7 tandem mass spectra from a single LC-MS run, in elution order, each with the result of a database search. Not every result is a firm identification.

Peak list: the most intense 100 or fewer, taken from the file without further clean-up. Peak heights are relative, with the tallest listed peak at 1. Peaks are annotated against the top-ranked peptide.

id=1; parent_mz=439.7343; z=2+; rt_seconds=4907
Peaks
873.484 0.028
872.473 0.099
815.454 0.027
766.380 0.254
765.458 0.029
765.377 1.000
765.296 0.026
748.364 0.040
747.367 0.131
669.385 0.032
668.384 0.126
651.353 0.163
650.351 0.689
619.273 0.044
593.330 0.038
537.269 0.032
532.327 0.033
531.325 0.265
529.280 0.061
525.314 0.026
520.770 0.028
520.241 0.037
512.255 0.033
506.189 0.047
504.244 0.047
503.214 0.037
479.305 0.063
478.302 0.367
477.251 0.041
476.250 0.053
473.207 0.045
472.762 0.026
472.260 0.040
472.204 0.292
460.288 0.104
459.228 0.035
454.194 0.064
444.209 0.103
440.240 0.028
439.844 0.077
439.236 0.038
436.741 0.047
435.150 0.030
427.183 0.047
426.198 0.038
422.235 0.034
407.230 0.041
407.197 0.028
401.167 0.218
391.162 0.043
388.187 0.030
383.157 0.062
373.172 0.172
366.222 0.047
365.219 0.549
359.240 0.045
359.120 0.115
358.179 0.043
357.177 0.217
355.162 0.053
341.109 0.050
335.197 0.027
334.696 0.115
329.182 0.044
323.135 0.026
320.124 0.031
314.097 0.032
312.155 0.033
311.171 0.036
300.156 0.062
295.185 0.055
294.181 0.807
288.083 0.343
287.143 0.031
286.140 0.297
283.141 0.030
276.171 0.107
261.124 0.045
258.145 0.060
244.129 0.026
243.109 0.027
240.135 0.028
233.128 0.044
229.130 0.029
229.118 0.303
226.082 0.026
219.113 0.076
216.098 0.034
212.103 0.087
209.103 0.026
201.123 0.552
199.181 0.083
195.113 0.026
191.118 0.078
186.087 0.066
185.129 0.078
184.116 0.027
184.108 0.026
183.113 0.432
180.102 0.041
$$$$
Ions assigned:
- y2 +FK, 294.181
- y3 +A, 365.219
- y4 +I, 478.302
- y5 +D, 593.330
- y6 +G, 650.351
- y7 +D, 765.377
- b2 +LD, 229.118
- b3 +G, 286.140
- b4 +D, 401.167
- y2-H2O, 276.171
- y7-H2O, 747.367
- b4-H2O, 383.157
- a2, 201.123
- a3, 258.145
- a4, 373.172
- int IA, 185.129
- int AF-CO, 191.118
- int AF, 219.113
- int DGD, 288.083
- int DIA, 300.156
- int GDIA, 357.177
- b3 13C, 287.143
- y2 13C, 295.185
- int GDIA 13C, 358.179
- y3 13C, 366.222
- y4 13C, 479.305
- y6 13C, 651.353
- y7-H2O 13C, 748.364
- y7 13C, 766.380
Putative peptide: LDGDIAFK (prob. 0.99)
Chemical formula: C40H63N9O13
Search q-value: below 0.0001
Neutral mass: 877.454 Da
Residues the ladder does not order: F7-K8
Probably mixed in: YPNAGFHATLAR, charge 3, m/z 439.89; its peaks: b2 261.124, y3 359.240, y4 460.288, y5 531.325, y6 668.384, y7 815.454, y8 872.473

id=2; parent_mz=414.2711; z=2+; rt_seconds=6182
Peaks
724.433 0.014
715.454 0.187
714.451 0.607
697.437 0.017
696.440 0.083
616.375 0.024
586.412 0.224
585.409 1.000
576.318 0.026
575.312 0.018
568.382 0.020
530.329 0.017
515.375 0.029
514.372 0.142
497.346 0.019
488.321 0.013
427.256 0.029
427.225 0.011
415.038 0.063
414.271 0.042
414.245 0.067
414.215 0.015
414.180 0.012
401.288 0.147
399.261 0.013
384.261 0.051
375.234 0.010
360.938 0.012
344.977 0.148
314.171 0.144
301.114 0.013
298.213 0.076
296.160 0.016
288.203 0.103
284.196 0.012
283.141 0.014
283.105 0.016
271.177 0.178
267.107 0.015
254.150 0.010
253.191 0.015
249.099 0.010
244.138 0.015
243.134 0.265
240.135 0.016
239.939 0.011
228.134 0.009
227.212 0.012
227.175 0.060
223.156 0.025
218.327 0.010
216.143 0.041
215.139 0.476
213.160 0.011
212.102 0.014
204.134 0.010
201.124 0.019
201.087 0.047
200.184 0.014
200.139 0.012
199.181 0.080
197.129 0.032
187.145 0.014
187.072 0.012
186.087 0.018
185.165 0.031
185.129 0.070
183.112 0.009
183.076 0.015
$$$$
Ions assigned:
- y2 +IR, 288.203
- y3 +I, 401.288
- y4 +L, 514.372
- y5 +A, 585.409
- y6 +E, 714.451
- b2 +IE, 243.134
- b3 +A, 314.171
- b4 +L, 427.256
- y2-NH3, 271.177
- y3-NH3, 384.261
- y4-NH3, 497.346
- y5-NH3, 568.382
- y6-H2O, 696.440
- b3-H2O, 296.160
- a2, 215.139
- a4, 399.261
- precursor²⁺, 414.271
- int EA-H2O, 183.076
- int AL, 185.129
- int LI-CO, 199.181
- int EA, 201.087
- int LI, 227.175
- int ALI, 298.213
- int LI-CO 13C, 200.184
- a2 13C, 216.143
- b2 13C, 244.138
- y4 13C, 515.375
- y5 13C, 586.412
- y6-H2O 13C, 697.437
- y6 13C, 715.454
Putative peptide: IEALIIR (prob. 0.50); else LEAILIR (prob. 0.50)
The sequence fits with Ile and with Leu.
Neutral mass: 826.528 Da

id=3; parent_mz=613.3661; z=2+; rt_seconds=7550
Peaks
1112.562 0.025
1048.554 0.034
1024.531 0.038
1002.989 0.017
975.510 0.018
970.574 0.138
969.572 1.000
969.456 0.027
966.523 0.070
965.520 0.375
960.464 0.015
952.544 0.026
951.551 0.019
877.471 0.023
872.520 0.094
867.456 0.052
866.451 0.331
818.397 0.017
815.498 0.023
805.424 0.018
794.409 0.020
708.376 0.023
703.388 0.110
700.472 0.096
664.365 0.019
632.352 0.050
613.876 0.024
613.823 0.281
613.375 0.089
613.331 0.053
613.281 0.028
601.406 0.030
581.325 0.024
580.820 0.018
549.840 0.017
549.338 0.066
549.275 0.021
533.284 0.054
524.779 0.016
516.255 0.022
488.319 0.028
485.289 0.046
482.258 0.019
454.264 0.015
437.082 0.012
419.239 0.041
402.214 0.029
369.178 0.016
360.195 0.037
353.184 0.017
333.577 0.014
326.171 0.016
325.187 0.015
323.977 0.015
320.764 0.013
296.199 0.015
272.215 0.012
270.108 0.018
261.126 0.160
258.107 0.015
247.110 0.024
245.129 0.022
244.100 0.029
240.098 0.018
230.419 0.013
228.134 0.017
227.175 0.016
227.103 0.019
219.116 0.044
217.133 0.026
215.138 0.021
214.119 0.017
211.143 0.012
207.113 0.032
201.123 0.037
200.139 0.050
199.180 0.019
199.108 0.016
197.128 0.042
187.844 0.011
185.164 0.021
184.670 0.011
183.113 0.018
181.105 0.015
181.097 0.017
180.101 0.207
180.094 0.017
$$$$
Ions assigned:
- y4, 488.319
- y5 +L, 601.406
- y6 +V, 700.472
- y7 +D, 815.498
- y8 +G, 872.520
- y9 +P, 969.572
- y9²⁺, 485.289
- y10²⁺ +K, 549.338
- y9-NH3, 952.544
- int PGD, 270.108
- int PGDV, 369.178
- int PGDVL, 482.258
- y10²⁺ 13C, 549.840
- y9 13C, 970.574
Putative peptide: GAKPGDVLSILR (prob. 0.99)
Chemical formula: C54H96N16O16
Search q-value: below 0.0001
Neutral mass: 1224.718 Da
Residues the ladder does not order: G1-A2, S9-R12
Probably mixed in: IM(ox)VYAVNPFR, charge 2, m/z 613.32; its peaks: b2 261.126, b3 360.195, y3 419.239, y4 533.284, y5 632.352, y6 703.388, y7 866.451, y8 965.520, y9 1112.562

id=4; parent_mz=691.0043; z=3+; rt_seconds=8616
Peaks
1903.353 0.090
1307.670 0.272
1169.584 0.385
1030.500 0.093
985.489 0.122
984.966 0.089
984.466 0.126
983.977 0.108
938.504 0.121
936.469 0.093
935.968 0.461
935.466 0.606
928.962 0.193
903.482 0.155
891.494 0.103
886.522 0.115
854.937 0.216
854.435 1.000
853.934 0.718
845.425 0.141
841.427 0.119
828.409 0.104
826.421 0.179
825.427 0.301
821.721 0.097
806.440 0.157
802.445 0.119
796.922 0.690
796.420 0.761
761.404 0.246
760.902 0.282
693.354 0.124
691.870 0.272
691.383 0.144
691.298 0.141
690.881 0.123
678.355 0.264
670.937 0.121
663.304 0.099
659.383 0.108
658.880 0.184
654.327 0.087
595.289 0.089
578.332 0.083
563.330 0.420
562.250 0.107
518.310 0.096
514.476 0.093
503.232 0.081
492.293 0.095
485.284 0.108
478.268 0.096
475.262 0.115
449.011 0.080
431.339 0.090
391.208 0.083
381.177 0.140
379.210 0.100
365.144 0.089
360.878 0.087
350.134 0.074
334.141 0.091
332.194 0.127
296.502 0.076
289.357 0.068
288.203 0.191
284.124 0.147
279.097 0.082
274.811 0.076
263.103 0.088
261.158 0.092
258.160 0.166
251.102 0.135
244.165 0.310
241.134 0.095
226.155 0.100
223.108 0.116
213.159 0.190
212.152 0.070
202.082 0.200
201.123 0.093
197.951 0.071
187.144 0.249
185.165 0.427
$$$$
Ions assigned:
- y3 +GFR, 379.210
- y4 +L, 492.293
- y5 +A, 563.330
- y6 +D, 678.355
- y7 +F, 825.427
- y8 +I, 938.504
- y12, 1307.670
- y14²⁺ +GR, 760.902
- y15²⁺ +A, 796.420
- y16²⁺ +D, 853.934
- y17²⁺ +Y, 935.466
- b2 +NS, 202.082
- b3 +Y, 365.144
- y4-NH3, 475.262
- y16-NH3²⁺, 845.425
- int FDA, 334.141
- int YDA, 350.134
- y14²⁺ 13C, 761.404
- y15²⁺ 13C, 796.922
- y16²⁺ 13C, 854.435
- y16²⁺ 13C2, 854.937
- y17²⁺ 13C, 935.968
- y17²⁺ 13C2, 936.469
Putative peptide: NSYDAGRPSGQIFDALGFR (prob. 0.99)
Chemical formula: C91H135N27O29
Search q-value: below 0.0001
Neutral mass: 2069.991 Da
Residues the ladder does not order: N1-S2, G6-R7, P8-Q11, G17-R19

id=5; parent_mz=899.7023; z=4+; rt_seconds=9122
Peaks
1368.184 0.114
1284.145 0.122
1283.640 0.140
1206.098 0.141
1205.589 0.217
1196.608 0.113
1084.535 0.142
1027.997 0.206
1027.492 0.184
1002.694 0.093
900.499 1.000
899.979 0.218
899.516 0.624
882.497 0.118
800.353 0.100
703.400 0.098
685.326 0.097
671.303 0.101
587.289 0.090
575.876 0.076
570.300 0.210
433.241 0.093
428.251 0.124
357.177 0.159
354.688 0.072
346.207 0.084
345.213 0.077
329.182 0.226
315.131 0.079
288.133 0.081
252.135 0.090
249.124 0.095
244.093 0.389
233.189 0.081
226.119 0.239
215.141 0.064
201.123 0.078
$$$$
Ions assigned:
- y3 +QAK, 346.207
- y4 +S, 433.241
- y5 +H, 570.300
- y6 +D, 685.326
- y7 +D, 800.353
- y19²⁺, 1027.492
- y23²⁺, 1205.589
- y25²⁺ +GV, 1283.640
- b3 +AGD, 244.093
- b4 +L, 357.177
- y2-NH3, 201.123
- y3-NH3, 329.182
- int PAG, 226.119
- int FT, 249.124
- y19²⁺ 13C, 1027.997
- y23²⁺ 13C, 1206.098
- y25²⁺ 13C, 1284.145
Putative peptide: AGDLVFTGTPAGVGSVLPGDRLDVSLETADDHSQAK (prob. 0.90)
Chemical formula: C154H247N43O56
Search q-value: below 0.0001
Neutral mass: 3594.780 Da
Residues the ladder does not order: A1-D3, V5-A11, G12-V13, G14-L17, P18-A29, Q34-K36

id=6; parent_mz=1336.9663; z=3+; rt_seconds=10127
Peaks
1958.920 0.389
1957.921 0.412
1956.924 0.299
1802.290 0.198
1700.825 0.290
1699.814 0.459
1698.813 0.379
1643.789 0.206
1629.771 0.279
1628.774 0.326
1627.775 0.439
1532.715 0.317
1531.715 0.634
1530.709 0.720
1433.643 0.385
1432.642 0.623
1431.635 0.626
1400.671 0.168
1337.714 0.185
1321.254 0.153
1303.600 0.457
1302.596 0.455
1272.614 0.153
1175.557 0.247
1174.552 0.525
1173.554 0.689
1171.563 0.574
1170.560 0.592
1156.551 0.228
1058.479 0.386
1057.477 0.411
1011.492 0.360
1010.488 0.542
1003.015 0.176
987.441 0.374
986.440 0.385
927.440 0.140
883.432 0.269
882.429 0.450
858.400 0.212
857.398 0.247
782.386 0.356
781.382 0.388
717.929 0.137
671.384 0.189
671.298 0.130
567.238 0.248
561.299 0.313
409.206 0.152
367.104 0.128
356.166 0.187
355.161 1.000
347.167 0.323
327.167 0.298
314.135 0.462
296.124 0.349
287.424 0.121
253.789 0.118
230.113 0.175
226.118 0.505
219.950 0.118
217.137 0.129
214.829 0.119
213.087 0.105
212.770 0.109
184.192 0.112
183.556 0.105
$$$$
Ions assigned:
- y3 +GDR, 347.167
- y5 +TL, 561.299
- y7 +GY, 781.382
- y8 +T, 882.429
- y9 +Q, 1010.488
- y10 +Y, 1173.554
- y11 +E, 1302.596
- y12 +E, 1431.635
- y13 +V, 1530.709
- y14 +I, 1643.789
- y17 +PDT, 1956.924
- b7, 857.398
- b8 +E, 986.440
- b9 +A, 1057.477
- b10 +I, 1170.560
- b14, 1627.775
- b15 +A, 1698.813
- a2, 217.137
- int PD, 213.087
- int APG, 226.118
- int TQ, 230.113
- int PDT-H2O, 296.124
- int PDT, 314.135
- int PGAE, 355.161
- int PGAEPD, 567.238
- int PGAE 13C, 356.166
- y7 13C, 782.386
- b7 13C, 858.400
- y8 13C, 883.432
- b8 13C, 987.441
- y9 13C, 1011.492
- b9 13C, 1058.479
- b10 13C, 1171.563
- y10 13C, 1174.552
- y10 13C2, 1175.557
- y11 13C, 1303.600
- y12 13C, 1432.642
- y12 13C2, 1433.643
- y13 13C, 1531.715
- y13 13C2, 1532.715
- b14 13C, 1628.774
- b14 13C2, 1629.771
- b15 13C, 1699.814
- b15 13C2, 1700.825
- y17 13C, 1957.921
- y17 13C2, 1958.920
Putative peptide: MLDVNFHEAITQIDAPGAEPDTIVEEYQTGYTLGDR (prob. 0.90)
Chemical formula: C175H266N44O62S
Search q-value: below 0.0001
Neutral mass: 4007.877 Da
Residues the ladder does not order: M1-H7, T11-D14, P16-E19, P20-T22, G30-Y31, T32-L33, G34-R36

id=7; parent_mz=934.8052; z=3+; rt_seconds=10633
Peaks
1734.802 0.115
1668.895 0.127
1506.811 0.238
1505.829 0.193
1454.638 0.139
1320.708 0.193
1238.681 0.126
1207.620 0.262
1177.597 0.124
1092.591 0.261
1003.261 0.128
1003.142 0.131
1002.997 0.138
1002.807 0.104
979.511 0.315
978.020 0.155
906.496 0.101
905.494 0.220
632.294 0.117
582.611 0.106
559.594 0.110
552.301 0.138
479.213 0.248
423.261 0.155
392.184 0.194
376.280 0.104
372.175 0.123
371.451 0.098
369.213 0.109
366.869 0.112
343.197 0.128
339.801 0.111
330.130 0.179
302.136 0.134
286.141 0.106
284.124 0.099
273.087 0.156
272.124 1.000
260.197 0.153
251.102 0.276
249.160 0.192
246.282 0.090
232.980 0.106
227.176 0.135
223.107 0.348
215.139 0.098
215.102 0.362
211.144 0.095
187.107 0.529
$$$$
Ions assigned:
- y2 +LK, 260.197
- y3 +Y, 423.261
- y4 +E, 552.301
- y8, 979.511
- y9 +L, 1092.591
- y10 +D, 1207.620
- y11 +I, 1320.708
- y13 +GK, 1505.829
- y14 +Y, 1668.895
- b3 +GVD, 272.124
- int DVS-H2O, 284.124
- int VDA, 286.141
- int DVS, 302.136
- int DVD, 330.130
- int LEE, 372.175
- int YLD, 392.184
- int SYLD, 479.213
Putative peptide: GVDVSYLDVDAYGKIDLGQLEEYLK (prob. 0.90)
Chemical formula: C127H196N28O43
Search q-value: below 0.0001
Neutral mass: 2801.394 Da
Residues the ladder does not order: G1-D3, V4-A11, G13-K14, G18-E21, L24-K25

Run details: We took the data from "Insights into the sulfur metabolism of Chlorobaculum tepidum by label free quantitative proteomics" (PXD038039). Biological source: Chlorobaculum tepidum TLS. Sample conditions: material: whole cell lysate; time: 40 hours post incubation. The digest was prepared with trypsin. Fragmentation = HCD.